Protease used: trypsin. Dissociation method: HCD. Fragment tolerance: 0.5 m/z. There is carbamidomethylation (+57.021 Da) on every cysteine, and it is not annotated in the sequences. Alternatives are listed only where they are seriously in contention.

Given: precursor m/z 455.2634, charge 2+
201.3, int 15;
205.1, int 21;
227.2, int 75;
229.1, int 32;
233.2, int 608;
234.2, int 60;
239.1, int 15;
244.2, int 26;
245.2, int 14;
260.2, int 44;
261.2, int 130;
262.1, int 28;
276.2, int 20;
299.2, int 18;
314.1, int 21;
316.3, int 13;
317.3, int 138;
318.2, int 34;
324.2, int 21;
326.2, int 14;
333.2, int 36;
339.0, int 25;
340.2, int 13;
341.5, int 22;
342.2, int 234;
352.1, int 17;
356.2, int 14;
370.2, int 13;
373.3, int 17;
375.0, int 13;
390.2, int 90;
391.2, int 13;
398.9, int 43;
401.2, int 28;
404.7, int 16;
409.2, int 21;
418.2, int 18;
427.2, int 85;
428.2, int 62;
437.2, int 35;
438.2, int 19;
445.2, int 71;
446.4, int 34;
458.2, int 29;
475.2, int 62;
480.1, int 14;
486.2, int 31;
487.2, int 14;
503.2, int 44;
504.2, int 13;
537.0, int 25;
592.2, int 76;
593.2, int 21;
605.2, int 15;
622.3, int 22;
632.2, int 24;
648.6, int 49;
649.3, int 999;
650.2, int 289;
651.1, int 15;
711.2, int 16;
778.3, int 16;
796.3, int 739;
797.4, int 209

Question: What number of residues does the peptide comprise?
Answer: The peptide has 8 residues.

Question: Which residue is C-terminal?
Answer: K, that is, lysine.

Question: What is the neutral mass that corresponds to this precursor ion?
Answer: It is 908.512 Da, since (m/z − 1.00728) × 2 gives that value.

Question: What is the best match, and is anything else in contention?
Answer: IFGFQGLK
Probability: 99%

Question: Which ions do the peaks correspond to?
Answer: 233.2 -> a2+ | 260.2 -> y2+ | 261.2 -> b2+ | 317.3 -> y3+ | 427.2 -> y4-H2O+ | 445.2 -> y4+ | 592.2 -> y5+ | 649.3 -> y6+ | 796.3 -> y7+ | 797.4 -> y7+ M+1

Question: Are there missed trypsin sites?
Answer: Zero missed sites.

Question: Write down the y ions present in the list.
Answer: y2, y3, y4, y5, y6 and y7.

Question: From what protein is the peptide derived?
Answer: Large ribosomal subunit assembly factor BipA (bipA, O07631), residues 256 to 263.

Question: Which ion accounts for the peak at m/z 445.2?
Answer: The peak at m/z 445.2 belongs to y4+, i.e. the last 4 residues (QGLK), charge 1+.